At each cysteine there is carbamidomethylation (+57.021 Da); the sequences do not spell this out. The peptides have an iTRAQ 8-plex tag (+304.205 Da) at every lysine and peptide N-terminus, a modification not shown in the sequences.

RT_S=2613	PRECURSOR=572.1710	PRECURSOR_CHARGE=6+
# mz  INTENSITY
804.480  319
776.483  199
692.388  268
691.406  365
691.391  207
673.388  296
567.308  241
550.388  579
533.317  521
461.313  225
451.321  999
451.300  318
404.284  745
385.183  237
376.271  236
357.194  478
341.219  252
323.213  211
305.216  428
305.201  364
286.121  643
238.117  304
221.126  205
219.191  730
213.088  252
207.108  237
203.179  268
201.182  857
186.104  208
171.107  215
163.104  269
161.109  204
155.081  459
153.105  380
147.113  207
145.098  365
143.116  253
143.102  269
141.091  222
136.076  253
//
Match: VETGILKPGMVVTFAPTGLQTEVK - probable
PTMs: only the fixed ones | Monoisotopic mass: 3426.9928 Da | Precursor error: -3.1 ppm | Explained intensity: 35% | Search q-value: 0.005 | Observed mass: 3426.982 Da
Matched peaks: 286.121 internal-PGM; 305.216 cleaved tag; 404.284 b1; 451.321 y1; 533.317 b2; 550.388 y2; 673.388 b4-H2O; 691.391 b4; 776.483 a5; 804.480 b5

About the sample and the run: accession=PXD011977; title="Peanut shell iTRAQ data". The sample derives from Arachis hypogaea. Conditions of this sample: run type: fraction series; material: shell; extract: high-pH reversed-phase peptide fraction; itraq channels: mixed treatment conditions. Proteolysis was carried out with trypsin. Instrument used: TripleTOF 5600.